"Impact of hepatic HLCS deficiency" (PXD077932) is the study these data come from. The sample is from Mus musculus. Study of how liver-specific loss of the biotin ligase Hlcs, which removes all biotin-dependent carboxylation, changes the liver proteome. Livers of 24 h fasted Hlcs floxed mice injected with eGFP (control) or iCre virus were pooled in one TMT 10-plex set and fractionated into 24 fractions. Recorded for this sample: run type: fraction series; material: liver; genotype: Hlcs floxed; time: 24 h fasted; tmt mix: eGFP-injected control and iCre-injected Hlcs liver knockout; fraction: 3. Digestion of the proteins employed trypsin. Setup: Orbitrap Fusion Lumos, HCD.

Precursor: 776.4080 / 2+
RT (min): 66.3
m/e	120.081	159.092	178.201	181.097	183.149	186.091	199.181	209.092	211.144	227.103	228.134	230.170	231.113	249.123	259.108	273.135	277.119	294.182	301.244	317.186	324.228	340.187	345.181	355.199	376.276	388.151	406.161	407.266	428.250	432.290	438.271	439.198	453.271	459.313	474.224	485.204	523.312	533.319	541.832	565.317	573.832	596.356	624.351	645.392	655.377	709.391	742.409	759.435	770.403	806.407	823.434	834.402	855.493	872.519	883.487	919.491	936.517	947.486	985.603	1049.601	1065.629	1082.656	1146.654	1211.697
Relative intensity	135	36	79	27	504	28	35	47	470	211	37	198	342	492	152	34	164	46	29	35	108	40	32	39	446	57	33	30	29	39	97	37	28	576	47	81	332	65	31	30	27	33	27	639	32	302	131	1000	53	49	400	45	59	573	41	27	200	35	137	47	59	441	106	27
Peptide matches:
1. EFEPLLNWM(ox)K(tmt), probability 99%
Modified residues: oxidation on M9 and a TMT 6/10/11-plex tag on K10 | Precursor error: +0.6 ppm | Share of listed intensity explained: 72% | Bond coverage: 8 of 9
Annotated peaks: 120.081 (imm. F), 159.092 (imm. W), 230.170 (cleaved tag), 249.123 (a2), 259.108 (b2-H2O), 277.119 (b2), 324.228 (int. PLL), 340.187 (int. EPL), 376.276 (y1), 388.151 (b3-H2O), 406.161 (b3), 438.271 (int. PLLN), 453.271 (int. EPLL), 459.313 (y2-CH4SO), 485.204 (b4-H2O), 523.312 (y2), 541.832 (y7-CH4SO++), 565.317 (y7-NH3++), 573.832 (y7++), 624.351 (int. PLLNW), 645.392 (y3-CH4SO), 709.391 (y3), 759.435 (y4-CH4SO), 806.407 (y4-NH3), 823.434 (y4), 872.519 (y5-CH4SO), 919.491 (y5-NH3), 936.517 (y5), 985.603 (y6-CH4SO), 1049.601 (y6), 1082.656 (y7-CH4SO), 1146.654 (y7), 1211.697 (y8-CH4SO)